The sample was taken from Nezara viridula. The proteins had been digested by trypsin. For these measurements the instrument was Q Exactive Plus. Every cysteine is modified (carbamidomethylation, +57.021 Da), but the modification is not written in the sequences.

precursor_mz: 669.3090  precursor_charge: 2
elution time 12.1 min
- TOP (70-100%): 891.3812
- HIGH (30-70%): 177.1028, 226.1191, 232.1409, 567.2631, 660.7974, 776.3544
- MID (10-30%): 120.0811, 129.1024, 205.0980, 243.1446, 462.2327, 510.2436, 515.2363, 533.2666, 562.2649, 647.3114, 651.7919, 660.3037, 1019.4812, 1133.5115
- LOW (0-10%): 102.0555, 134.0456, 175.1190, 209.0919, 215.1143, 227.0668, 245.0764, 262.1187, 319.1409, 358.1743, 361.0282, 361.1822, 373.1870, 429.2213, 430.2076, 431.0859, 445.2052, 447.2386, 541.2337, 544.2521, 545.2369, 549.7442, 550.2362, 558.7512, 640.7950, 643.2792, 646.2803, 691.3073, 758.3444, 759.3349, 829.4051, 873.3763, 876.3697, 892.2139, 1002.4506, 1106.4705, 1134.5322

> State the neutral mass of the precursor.
The calculation (m/z − 1.00728) × 2 returns 1336.603 Da.

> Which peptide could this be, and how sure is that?
GFNKDENATEGR, near certain, 99%

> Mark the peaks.
175.1190 y(1), 232.1409 y(2), 361.1822 y(3), 462.2327 y(4), 533.2666 y(5), 647.3114 y(6), 776.3544 y(7), 891.3812 y(8), 1019.4812 y(9), 510.2436 y(9) 2+, 1133.5115 y(10), 567.2631 y(10) 2+, 640.7950 y(11) 2+, 205.0980 b(2), 319.1409 b(3), 447.2386 b(4), 562.2649 b(5), 691.3073 b(6), 876.3697 b(8), 1106.4705 b(10), 215.1143 y(2)-NH3, 445.2052 y(4)-NH3, 758.3444 y(7)-H2O, 759.3349 y(7)-NH3, 873.3763 y(8)-H2O, 1002.4506 y(9)-NH3, 558.7512 y(10)-NH3 2+, 429.2213 b(4)-H2O, 430.2076 b(4)-NH3, 544.2521 b(5)-H2O, 545.2369 b(5)-NH3, 177.1028 a(2), 660.3037 prec-H2O 2+, 660.7974 prec-NH3 2+, 227.0668 int. DE-H2O, 243.1446 int. NK, 245.0764 int. DE, 262.1187 int. FN, 358.1743 int. NKD, 102.0555 Imm-E, 120.0811 Imm-F

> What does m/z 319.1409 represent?
That's b(3) at m/z 319.1409, in other words the first 3 residues (GFN), charge 1+.

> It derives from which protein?
Uncharacterized protein (NEZAVI_LOCUS5356, A0A9P0EGU0), residues 53 to 64.